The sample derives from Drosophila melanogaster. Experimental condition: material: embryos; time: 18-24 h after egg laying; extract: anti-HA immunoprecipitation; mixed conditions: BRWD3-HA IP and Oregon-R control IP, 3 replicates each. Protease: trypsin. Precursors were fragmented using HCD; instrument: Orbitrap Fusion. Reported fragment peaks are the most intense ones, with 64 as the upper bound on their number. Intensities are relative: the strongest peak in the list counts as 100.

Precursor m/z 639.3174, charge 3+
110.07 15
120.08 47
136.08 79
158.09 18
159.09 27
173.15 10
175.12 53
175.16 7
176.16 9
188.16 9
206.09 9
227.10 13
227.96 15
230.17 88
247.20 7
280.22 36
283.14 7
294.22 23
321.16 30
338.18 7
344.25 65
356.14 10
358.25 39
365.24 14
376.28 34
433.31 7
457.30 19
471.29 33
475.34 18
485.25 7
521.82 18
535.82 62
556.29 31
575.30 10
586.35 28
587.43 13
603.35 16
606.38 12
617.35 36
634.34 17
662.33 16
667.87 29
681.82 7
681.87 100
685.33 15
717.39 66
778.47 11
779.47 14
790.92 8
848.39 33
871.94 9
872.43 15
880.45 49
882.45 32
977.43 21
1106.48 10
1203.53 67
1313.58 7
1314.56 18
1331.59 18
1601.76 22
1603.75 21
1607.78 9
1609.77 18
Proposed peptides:
  (+229.16)-SGSNSWSNTC(+57.02)MVK(+229.16) - high, 90%
Mass error: -1.6 ppm
Share of listed intensity explained: 14%
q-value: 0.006
Measured neutral mass: 1914.930 Da
Order not fixed by the main ion series: S1-N4, W6-C10
Assignments:
376.28,y1
475.34,y2
606.38,y3
575.30,b4
662.33,b5
634.34,a5
159.09,imm W
230.17,cleaved tag